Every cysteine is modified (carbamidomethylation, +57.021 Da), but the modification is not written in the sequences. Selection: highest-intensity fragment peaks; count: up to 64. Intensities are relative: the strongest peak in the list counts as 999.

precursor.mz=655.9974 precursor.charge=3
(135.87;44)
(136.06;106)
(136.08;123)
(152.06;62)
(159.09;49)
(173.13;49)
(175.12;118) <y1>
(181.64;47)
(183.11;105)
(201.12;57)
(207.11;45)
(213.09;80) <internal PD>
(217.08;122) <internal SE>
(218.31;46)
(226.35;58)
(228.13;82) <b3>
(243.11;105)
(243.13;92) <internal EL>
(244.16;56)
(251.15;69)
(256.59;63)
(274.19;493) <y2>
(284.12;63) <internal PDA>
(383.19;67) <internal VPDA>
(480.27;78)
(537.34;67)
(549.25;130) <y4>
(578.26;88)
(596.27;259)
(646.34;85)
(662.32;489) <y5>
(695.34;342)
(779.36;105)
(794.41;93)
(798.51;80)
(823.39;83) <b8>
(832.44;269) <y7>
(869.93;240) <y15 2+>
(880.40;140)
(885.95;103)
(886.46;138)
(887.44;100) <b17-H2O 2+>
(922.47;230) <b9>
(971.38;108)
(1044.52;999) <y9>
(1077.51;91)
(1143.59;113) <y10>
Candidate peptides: {"GAVSELEHVPDAVLCDVR": "high, 90%"}
Formula: C83H136N24O29S; Theoretical neutral mass: 1964.9626 Da; Precursor mass error: +4.0 ppm; Matched intensity: 57%; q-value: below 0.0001; Organism: Mus musculus; Neutral mass: 1964.970 Da

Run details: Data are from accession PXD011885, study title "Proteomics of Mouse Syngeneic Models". Biological source: Mus musculus. Sample details: strain: MC38; tumor type: colorectal cancer; extract: membrane-enriched fraction. The protease used was trypsin. Fragmentation: HCD; instrument: Q Exactive.